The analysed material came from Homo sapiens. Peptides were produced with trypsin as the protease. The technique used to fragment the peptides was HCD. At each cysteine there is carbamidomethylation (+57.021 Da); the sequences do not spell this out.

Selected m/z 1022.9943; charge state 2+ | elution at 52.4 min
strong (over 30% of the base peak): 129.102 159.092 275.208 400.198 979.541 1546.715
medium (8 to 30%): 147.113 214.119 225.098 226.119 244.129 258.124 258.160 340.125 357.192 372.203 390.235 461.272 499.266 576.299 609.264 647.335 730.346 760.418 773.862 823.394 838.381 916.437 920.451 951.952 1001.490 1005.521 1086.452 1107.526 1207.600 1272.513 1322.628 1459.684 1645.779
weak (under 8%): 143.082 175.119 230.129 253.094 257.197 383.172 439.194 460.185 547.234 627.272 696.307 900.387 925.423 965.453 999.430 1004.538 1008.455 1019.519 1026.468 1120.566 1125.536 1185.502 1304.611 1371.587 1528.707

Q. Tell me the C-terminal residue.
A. The residue is lysine (K).

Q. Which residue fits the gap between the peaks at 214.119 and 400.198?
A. Observed difference: 186.079. Matching residue: tryptophan (W). Residue mass: 186.079.

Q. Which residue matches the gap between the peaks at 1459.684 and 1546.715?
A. Peak-to-peak difference 87.031; matches serine (S), residue mass 87.032.

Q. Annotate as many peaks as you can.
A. 147.113 -> y1 +K; 275.208 -> y2 +K; 390.235 -> y3 +D; 461.272 -> y4 +A; 576.299 -> y5 +D; 647.335 -> y6 +A; 760.418 -> y7 +L; 920.451 -> y8 +C; 1019.519 -> y9 +V; 1120.566 -> y10 +T; 1207.600 -> y11 +S; 1322.628 -> y12 +D; 1459.684 -> y13 +H; 730.346 -> y13++; 1546.715 -> y14 +S; 773.862 -> y14++; 1645.779 -> y15 +V; 823.394 -> y15++; 916.437 -> y16++ +W; 951.952 -> y17++ +A; 143.082 -> b1 +(+43.01)-V; 214.119 -> b2 +A; 400.198 -> b3 +W; 499.266 -> b4 +V; 838.381 -> b7 +SHD; 925.423 -> b8 +S; 1026.468 -> b9 +T; 1125.536 -> b10 +V; 129.102 -> y1-H2O; 257.197 -> y2-H2O; 1304.611 -> y12-H2O; 1528.707 -> y14-H2O; 1008.455 -> b9-H2O; 1107.526 -> b10-H2O; 372.203 -> a3; 225.098 -> internal SH; 230.129 -> internal AW-CO; 244.129 -> internal DK; 253.094 -> internal HD; 258.124 -> internal AW; 340.125 -> internal SHD; 357.192 -> internal AWV; 439.194 -> internal VSHD; 460.185 -> internal CLAD; 159.092 -> immonium W

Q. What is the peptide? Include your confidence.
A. (+43.01)-VAWVSHDSTVCLADADKK - very high, 99%

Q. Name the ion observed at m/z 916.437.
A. m/z 916.437, ion y16++, the last 16 residues (WVSHDSTVCLADADKK), charge 2+.

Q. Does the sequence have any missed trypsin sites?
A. 1 in total, after K17.

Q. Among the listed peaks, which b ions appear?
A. b1, b2, b3, b4, b7, b8, b9 and b10.

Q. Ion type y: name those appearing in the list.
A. y1, y2, y3, y4, y5, y6, y7, y8, y9, y10, y11, y12, y13, y14, y15, y16 and y17.